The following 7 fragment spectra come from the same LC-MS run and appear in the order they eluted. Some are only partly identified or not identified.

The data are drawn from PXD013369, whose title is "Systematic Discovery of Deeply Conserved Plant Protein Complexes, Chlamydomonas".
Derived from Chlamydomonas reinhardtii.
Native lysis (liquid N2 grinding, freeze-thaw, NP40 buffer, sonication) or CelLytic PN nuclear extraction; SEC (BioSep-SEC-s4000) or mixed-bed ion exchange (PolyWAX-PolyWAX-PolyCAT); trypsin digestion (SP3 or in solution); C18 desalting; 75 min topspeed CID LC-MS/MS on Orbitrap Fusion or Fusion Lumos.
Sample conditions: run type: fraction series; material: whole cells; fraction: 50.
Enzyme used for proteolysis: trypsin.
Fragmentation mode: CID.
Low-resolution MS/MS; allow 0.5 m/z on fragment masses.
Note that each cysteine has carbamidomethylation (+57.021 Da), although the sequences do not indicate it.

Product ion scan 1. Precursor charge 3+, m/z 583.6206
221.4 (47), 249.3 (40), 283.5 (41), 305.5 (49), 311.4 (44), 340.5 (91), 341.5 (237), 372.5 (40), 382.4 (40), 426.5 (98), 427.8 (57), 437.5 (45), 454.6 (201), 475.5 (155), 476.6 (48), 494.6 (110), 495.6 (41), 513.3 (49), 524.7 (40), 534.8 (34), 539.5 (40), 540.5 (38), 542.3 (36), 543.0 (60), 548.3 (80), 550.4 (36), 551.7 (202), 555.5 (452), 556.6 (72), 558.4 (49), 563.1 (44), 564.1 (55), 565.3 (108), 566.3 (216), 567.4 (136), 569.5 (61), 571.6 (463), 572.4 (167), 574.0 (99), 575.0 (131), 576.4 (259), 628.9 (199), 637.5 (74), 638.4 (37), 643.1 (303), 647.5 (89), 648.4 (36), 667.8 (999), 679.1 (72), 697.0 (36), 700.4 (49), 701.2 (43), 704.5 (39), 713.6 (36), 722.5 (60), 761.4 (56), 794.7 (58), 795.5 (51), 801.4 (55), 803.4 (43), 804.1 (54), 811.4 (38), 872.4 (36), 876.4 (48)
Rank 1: AAMAHFATADNATGLSAK via the M+1 peak, probability 99%
Explained intensity: 14%; Cleavages seen: 6 of 17; Protein: DAAF9 N-terminal domain-containing protein (CHLRE_11g467556v5, A0A2K3D7A4)
Peaks accounted for:
| m/z | ion |
|---|---|
| 475.5 | y_5 |
| 576.4 | y_6 +T |
| 647.5 | y_7 +A |
| 761.4 | y_8 +N |
| 876.4 | y_9 +D |
| 700.4 | b_7 |
| 872.4 | b_9 +TA |
| 494.6 | b_10²⁺ +D |
| 558.4 | y_6-H2O |
| 476.6 | y_5 M+1 |
| 648.4 | y_7 M+1 |

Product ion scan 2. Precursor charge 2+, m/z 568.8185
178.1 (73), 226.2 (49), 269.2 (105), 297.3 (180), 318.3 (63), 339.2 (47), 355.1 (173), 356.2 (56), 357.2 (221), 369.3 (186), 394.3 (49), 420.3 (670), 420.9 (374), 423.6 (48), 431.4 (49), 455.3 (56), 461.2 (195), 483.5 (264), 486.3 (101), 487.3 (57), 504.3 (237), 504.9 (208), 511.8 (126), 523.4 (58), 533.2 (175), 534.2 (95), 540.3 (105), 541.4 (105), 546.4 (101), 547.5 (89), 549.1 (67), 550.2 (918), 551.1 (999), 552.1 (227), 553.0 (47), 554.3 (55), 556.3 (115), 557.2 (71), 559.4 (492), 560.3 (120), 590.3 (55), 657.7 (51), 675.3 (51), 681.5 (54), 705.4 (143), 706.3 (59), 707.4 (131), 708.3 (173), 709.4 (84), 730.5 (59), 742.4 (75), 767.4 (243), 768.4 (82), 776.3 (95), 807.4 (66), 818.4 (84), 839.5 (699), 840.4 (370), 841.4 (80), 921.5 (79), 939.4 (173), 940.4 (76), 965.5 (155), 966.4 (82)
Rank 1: AGPAPPYLPPR via the M+1 peak, probability 99%
Explained intensity: 34%; Cleavages seen: 6 of 10; Protein: non-specific serine/threonine protein kinase (CHLRE_11g467568v5, A0A2K3D7A2)
Peaks accounted for:
| m/z | ion |
|---|---|
| 369.3 | y_3 +PPR |
| 742.4 | y_6 +PYL |
| 839.5 | y_7 +P |
| 420.3 | y_7²⁺ |
| 504.3 | y_9²⁺ +PA |
| 533.2 | y_10²⁺ +G |
| 226.2 | b_3 +AGP |
| 297.3 | b_4 +A |
| 394.3 | b_5 +P |
| 767.4 | b_8 +PYL |
| 269.2 | a_4 |
| 559.4 | precursor-H2O²⁺ |
| 768.4 | b_8 M+1 |
| 840.4 | y_7 M+1 |

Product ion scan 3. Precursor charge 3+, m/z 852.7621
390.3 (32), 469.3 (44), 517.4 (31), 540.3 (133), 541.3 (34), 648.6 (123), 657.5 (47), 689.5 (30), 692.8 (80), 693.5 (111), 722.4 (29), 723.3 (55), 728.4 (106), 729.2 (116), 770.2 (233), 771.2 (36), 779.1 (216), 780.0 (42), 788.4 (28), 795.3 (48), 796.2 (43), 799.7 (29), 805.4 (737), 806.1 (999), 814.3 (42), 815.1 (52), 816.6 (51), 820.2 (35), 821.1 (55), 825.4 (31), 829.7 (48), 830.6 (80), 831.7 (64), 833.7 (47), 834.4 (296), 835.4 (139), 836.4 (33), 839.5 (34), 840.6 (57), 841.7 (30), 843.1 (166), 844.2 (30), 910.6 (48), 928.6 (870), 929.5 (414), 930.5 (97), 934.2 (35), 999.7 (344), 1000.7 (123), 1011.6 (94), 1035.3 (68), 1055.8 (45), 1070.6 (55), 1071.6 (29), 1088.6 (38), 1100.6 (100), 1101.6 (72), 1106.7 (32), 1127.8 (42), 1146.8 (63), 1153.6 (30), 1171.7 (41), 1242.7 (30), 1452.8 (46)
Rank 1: DPAGGAAPTTTAGSSAAATAPAATAATVAR via the M+1 peak, probability 90%
Explained intensity: 54%; Cleavages seen: 10 of 29; Protein: Exosome complex component RRP45 (CHLRE_03g175000v5, A0A2K3DXB8)
Peaks accounted for:
| m/z | ion |
|---|---|
| 517.4 | y_5 |
| 689.5 | y_7 +TA |
| 928.6 | y_10 +PAA |
| 999.7 | y_11 +A |
| 1100.6 | y_12 +T |
| 1171.7 | y_13 +A |
| 469.3 | b_6 |
| 540.3 | b_7 +A |
| 839.5 | b_10 +PTT |
| 1011.6 | b_12 +TA |
| 728.4 | b_18²⁺ |
| 779.1 | b_19²⁺ +T |
| 934.2 | b_23²⁺ |
| 910.6 | y_10-H2O |
| 1153.6 | y_13-H2O |
| 770.2 | b_19-H2O²⁺ |
| 805.4 | b_20-H2O²⁺ |
| 648.6 | b_16-H2O²⁺ or y_15-H2O²⁺ |
| 692.8 | b_17²⁺ or y_16-NH3²⁺ |
| 541.3 | b_7 M+1 |
| 929.5 | y_10 M+1 |
| 1000.7 | y_11 M+1 |
| 1101.6 | y_12 M+1 |

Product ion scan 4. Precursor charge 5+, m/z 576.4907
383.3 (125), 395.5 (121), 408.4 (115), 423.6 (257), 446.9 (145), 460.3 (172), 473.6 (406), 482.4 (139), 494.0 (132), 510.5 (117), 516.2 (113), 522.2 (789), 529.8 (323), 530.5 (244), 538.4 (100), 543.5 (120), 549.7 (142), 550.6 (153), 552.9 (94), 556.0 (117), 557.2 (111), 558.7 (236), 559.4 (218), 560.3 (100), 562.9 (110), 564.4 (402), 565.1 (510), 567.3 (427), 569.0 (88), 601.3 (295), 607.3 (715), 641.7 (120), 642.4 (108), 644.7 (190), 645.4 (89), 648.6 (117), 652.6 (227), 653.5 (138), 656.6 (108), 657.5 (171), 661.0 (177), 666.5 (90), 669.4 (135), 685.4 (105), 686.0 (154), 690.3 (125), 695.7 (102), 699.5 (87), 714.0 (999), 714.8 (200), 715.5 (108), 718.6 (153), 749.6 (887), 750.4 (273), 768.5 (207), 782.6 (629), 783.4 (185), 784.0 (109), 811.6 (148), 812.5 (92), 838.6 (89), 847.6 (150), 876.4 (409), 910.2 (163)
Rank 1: HVMNLGHGVLPGTPEDHVGHYFHVAR via the M+2 peak, probability 99%
Explained intensity: 24%; Cleavages seen: 3 of 25; Protein: Uroporphyrinogen decarboxylase (CHLRE_11g467700v5, A8JC21)
Peaks accounted for:
| m/z | ion |
|---|---|
| 782.6 | y_13²⁺ |
| 522.2 | y_13³⁺ |
| 910.2 | y_16²⁺ +PGT |
| 473.6 | b_9²⁺ |
| 529.8 | b_10²⁺ +L |
| 657.5 | b_13²⁺ +PGT |
| 482.4 | y_4 or b_4 |
| 607.3 | y_16³⁺ or b_12²⁺ |

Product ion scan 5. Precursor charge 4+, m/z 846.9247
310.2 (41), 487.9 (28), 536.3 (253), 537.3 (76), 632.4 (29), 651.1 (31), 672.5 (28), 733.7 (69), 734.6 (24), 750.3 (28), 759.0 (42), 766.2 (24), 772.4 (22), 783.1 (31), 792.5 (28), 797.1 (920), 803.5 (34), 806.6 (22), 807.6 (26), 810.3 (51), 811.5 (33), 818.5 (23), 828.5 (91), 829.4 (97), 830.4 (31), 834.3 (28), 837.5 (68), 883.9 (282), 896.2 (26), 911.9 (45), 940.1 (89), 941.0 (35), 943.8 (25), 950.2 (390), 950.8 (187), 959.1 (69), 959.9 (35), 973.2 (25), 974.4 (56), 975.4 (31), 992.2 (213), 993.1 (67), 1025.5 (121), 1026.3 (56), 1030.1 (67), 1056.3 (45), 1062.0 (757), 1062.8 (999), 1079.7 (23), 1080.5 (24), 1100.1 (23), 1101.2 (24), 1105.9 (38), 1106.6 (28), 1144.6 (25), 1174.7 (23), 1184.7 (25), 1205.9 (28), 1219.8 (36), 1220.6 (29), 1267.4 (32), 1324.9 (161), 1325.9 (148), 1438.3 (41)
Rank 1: AKPIGVMQMLDQGERDDKLIAVHADDPEYK via the M+2 peak, probability 90%
Explained intensity: 32%; Cleavages seen: 9 of 29; Protein: Soluble inorganic pyrophosphatase 2 (ppa2, Q949J1)
Peaks accounted for:
| m/z | ion |
|---|---|
| 310.2 | y_2 +YK |
| 536.3 | y_4 +PE |
| 837.5 | y_7 +ADD |
| 974.4 | y_8 +H |
| 1144.6 | y_10 +AV |
| 1100.1 | y_19²⁺ |
| 940.1 | y_24³⁺ |
| 992.2 | y_26³⁺ +GV |
| 1062.0 | y_28³⁺ +PI |
| 1184.7 | b_11 |
| 950.2 | b_26³⁺ |
| 1025.5 | b_28³⁺ +PE |
| 975.4 | y_8 M+1 |

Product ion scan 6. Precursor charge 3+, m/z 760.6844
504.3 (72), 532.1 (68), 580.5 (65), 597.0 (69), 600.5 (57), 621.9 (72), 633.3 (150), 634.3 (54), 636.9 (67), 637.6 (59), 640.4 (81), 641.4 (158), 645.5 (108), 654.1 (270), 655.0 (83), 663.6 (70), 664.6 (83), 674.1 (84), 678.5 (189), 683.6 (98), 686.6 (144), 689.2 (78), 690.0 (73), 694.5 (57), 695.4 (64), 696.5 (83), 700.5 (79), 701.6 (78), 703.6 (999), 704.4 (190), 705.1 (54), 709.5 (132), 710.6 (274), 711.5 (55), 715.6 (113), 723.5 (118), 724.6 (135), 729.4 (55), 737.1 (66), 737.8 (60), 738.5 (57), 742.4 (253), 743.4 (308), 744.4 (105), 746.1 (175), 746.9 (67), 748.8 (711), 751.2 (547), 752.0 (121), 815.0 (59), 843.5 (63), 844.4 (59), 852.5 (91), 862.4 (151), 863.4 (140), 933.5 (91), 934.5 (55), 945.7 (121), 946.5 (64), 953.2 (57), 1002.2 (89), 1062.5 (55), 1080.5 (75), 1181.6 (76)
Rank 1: EFLWQEGHTAFATQEEAER via the M+1 peak, probability 99%
Explained intensity: 28%; Cleavages seen: 10 of 18; Protein: proline--tRNA ligase (CHLRE_10g429100v5, A0A2K3D9Q8)
Peaks accounted for:
| m/z | ion |
|---|---|
| 504.3 | y_4 |
| 633.3 | y_5 +E |
| 862.4 | y_7 +TQ |
| 933.5 | y_8 +A |
| 1080.5 | y_9 +F |
| 695.4 | y_12²⁺ +HTA |
| 852.5 | y_15²⁺ +QEG |
| 945.7 | y_16²⁺ +W |
| 1002.2 | y_17²⁺ +L |
| 600.5 | b_10²⁺ |
| 674.1 | b_11²⁺ +F |
| 709.5 | b_12²⁺ +A |
| 953.2 | b_16²⁺ |
| 743.4 | y_6-H2O |
| 1181.6 | b_10-H2O |
| 751.2 | b_13-H2O²⁺ |
| 634.3 | y_5 M+1 |
| 744.4 | y_6-H2O M+1 |
| 934.5 | y_8 M+1 |

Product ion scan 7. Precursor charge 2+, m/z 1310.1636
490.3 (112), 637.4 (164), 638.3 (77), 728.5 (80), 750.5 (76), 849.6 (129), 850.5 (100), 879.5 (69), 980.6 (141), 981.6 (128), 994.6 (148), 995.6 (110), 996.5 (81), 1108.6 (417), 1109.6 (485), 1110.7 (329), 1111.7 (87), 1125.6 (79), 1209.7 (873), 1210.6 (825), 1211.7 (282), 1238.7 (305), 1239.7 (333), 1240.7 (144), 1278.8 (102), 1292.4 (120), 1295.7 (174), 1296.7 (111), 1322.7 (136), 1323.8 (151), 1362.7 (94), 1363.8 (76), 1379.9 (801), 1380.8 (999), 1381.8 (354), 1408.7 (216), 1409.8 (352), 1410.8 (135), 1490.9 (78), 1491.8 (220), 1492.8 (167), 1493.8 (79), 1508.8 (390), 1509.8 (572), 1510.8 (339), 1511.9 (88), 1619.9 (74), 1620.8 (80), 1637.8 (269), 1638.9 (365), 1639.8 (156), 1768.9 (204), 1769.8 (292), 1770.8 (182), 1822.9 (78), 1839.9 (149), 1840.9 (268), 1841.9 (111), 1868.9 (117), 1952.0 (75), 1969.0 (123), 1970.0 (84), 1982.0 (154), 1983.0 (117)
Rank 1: IFILYQAMEEGLTNDELFELTK via the M+2 peak, probability 55%; alternatively IFILYQ[Deamidated]AMEEGLTNDELFELTK via the M+1 peak, probability 40%
Protein: Carbamoyl phosphate synthase arginine-specific large chain, chloroplastic (CHLRE_08g358580v5, A0A2K3DGA4)
Peaks accounted for (best match):
| m/z | ion |
|---|---|
| 490.3 | y_4 |
| 637.4 | y_5 +F |
| 879.5 | y_7 +EL |
| 994.6 | y_8 +D |
| 1108.6 | y_9 +N |
| 1209.7 | y_10 +T |
| 1322.7 | y_11 +L |
| 1379.9 | y_12 +G |
| 1508.8 | y_13 +E |
| 1637.8 | y_14 +E |
| 1768.9 | y_15 +M |
| 1839.9 | y_16 +A |
| 849.6 | b_7 |
| 980.6 | b_8 +M |
| 1109.6 | b_9 +E |
| 1238.7 | b_10 +E |
| 1295.7 | b_11 +G |
| 1408.7 | b_12 +L |
| 1509.8 | b_13 +T |
| 1362.7 | y_12-NH3 |
| 1490.9 | y_13-H2O |
| 1619.9 | y_14-H2O |
| 1620.8 | y_14-NH3 |
| 1822.9 | y_16-NH3 |
| 1491.8 | b_13-H2O or y_13-NH3 |
| 638.3 | y_5 M+1 |
| 995.6 | y_8 M+1 |
| 1110.7 | b_9 M+1 |
| 1210.6 | y_10 M+1 |
| 1296.7 | b_11 M+1 |
| 1363.8 | y_12-NH3 M+1 |
| 1510.8 | b_13 M+1 |